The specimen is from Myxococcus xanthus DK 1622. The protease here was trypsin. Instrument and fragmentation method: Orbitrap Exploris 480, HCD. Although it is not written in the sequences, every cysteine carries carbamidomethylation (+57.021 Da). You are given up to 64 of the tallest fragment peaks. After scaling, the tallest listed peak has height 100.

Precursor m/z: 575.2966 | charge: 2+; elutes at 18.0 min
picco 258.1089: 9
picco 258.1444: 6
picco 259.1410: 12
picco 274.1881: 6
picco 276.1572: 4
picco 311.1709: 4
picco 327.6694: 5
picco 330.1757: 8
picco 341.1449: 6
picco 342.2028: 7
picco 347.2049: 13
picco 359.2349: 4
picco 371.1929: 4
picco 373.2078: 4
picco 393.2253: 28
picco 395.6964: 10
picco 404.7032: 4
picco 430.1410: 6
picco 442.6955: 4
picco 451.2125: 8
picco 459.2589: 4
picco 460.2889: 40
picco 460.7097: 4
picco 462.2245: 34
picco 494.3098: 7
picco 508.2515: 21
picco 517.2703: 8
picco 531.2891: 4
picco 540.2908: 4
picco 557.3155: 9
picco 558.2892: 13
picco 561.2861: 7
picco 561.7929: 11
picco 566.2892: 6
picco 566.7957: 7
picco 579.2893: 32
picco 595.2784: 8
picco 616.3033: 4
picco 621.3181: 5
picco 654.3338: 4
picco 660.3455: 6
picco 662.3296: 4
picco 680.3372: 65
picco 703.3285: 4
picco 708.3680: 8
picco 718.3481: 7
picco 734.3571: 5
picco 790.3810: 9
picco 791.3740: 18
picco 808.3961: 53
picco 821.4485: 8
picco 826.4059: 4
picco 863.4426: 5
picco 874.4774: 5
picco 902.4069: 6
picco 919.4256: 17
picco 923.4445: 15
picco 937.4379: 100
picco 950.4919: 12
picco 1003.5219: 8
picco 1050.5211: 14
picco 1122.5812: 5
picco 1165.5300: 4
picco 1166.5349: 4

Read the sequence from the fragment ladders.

Converting the precursor at m/z 575.2966 (2+) to neutral mass gives 1148.579 Da.

y series, read from the C-terminus, beginning at water plus a proton (19.018):
y(n) 393.2253: +374.2075 = a stretch of undetermined residues
y(n) 508.2515: +115.0262 = D
y(n) 579.2893: +71.0378 = A
y(n) 680.3372: +101.0479 = T
y(n) 808.3961: +128.0589 = Q
y(n) 937.4379: +129.0418 = E
y(n) 1050.5211: +113.0832 = L/I
Spacing between the final y ion and MH+: 99.06 = V

Together the steps give VLEQTAD{374.2075}, with each open stretch written as its mass. L stands for leucine or isoleucine, which have the same mass.

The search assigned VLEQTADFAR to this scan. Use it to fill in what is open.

FAR accounts for the 374.2075 gap (calc. 374.207).
Its calculated mass is 1148.583 Da, and the precursor gives 1148.579.

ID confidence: almost certain
What each peak is: 937.44 y8 | 680.34 y6 | 808.40 y7 | 579.29 y5 | 393.23 y3 | 508.25 y4 | 791.37 y7-NH3 | 919.43 y8-H2O | 1050.52 y9 | 395.70 y7-H2O^2+ | 790.38 y7-H2O | 258.11 internal EQ | 566.80 prec-H2O^2+ isotope | 342.20 b3 | 566.29 prec-H2O^2+ | 404.70 y7^2+ | 371.19 internal LEQ | 460.71 y8-NH3^2+ | 662.33 y6-H2O